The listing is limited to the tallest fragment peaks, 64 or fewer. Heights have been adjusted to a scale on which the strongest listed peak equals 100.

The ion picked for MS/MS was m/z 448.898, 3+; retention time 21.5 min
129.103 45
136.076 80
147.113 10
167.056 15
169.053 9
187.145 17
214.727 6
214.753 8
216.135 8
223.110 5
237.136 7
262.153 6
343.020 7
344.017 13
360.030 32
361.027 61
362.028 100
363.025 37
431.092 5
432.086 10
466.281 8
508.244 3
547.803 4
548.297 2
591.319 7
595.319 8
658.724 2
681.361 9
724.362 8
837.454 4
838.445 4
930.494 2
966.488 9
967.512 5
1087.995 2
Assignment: YSKEIEEYRK
Assignment confidence: firm, 99%
Modifications: none; Elemental formula: C60H93N15O20; Calculated monoisotopic mass: 1343.6721 Da; Matched intensity: 34%; Cleavages seen: 8 of 9; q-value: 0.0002; Protein match: High mobility group protein B2 (PF3D7_0817900, Q8IB14); Species: Plasmodium falciparum
Annotation: 147.113 = y1, 466.281 = y3, 595.319 = y4, 724.362 = y5, 837.454 = y6, 966.488 = y7, 547.803 = y8^2, 591.319 = y9^2, 508.244 = b4, 129.103 = y1-H2O, 223.110 = a2, 136.076 = Y immonium

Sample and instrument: Sample species: Plasmodium falciparum 3D7. Sample details: strain: 3D7. Enzyme: trypsin. Measured on Q Exactive HF-X (HCD).